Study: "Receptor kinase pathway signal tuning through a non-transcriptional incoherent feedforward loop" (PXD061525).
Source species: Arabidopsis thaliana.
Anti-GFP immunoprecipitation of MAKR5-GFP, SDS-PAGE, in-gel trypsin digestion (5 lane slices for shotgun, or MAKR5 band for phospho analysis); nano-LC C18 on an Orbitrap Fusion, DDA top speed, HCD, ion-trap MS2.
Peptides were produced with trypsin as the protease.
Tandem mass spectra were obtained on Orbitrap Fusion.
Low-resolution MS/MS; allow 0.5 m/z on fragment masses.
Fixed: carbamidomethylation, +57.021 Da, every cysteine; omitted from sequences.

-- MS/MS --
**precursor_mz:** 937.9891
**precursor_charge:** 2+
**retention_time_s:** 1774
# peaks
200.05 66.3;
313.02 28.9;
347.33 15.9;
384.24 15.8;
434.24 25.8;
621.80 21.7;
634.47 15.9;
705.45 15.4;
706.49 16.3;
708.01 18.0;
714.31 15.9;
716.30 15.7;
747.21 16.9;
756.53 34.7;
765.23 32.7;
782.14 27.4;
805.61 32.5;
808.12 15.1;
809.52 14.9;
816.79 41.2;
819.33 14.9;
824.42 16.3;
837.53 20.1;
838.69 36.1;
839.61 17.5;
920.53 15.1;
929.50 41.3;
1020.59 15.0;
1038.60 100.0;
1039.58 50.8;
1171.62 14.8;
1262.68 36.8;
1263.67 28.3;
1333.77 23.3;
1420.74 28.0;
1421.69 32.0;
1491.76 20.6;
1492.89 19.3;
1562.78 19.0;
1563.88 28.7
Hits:
1. AQIAASASHPHVAAESLSK (0.99)
Mods: none
Calculated monoisotopic mass: 1873.9646 Da
Mass error: -0.5 ppm
Share of listed intensity explained: 59%
Bond coverage: 11 of 18
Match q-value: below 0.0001
Peak annotations: [(200.05, "b2"), (347.33, "y3"), (384.24, "b4"), (434.24, "y4"), (634.47, "y6"), (705.45, "y7"), (765.23, "b16 2+"), (782.14, "y16 2+"), (819.33, "b9-H2O"), (837.53, "b9"), (838.69, "y17 2+"), (1020.59, "y10-H2O"), (1038.60, "y10"), (1039.58, "y10 13C"), (1262.68, "y12"), (1263.67, "y12 13C"), (1333.77, "y13"), (1420.74, "y14"), (1491.76, "y15"), (1492.89, "y15 13C"), (1562.78, "y16")]